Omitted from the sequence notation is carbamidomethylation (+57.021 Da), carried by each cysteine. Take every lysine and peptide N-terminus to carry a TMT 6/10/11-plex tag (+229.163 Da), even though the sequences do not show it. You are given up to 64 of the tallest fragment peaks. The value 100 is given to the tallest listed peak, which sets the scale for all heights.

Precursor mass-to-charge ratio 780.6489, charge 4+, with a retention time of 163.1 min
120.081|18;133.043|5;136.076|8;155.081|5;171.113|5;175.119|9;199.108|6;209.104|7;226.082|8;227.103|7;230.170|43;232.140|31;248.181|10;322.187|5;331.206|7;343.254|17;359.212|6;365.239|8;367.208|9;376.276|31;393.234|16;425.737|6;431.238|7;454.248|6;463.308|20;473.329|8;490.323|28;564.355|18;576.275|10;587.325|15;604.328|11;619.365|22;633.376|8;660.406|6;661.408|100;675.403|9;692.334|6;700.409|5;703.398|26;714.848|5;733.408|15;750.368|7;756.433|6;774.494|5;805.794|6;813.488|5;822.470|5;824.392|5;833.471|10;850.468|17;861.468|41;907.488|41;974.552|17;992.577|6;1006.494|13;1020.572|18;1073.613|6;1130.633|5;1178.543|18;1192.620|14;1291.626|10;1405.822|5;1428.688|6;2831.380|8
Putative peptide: LFENQLVGPESIAHIGDVM[Oxidation]FTGTADGR, probable, 90%
Modifications: oxidation on M19
Elemental formula: C134[13C]4H216N35[15N]O44S
Intensity explained: 38%
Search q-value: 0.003
Neutral mass: 3118.566 Da
Stretches of unproven order: P9-M19, F20-T21, G22-D25
Annotation:
175.119,y1
232.140,y2
576.275,y6
824.392,y8
343.254,b1
490.323,b2
619.365,b3
733.408,b4
861.468,b5
974.552,b6
1073.613,b7
1130.633,b8
1006.494,y10-CH4SO
1178.543,y12-CH4SO
1291.626,y13-CH4SO
1428.688,y14-CH4SO
833.471,a5
322.187,int(IAH)
120.081,Imm-F
230.170,tag ion
Probably mixed in: YPNVFGIGDCTNLPTSK [z=3] - y1 376.276, y2 463.308, y3 564.355, b3 604.328, y4 661.408, b4 703.398, y5 774.494, b5 850.468, b6 907.488, b7 1020.572, b9 1192.620

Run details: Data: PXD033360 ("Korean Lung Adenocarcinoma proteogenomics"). The sample was obtained from Homo sapiens. Proteins were subjected to digestion with trypsin. Fragment spectra were generated by HCD and measured on Q Exactive.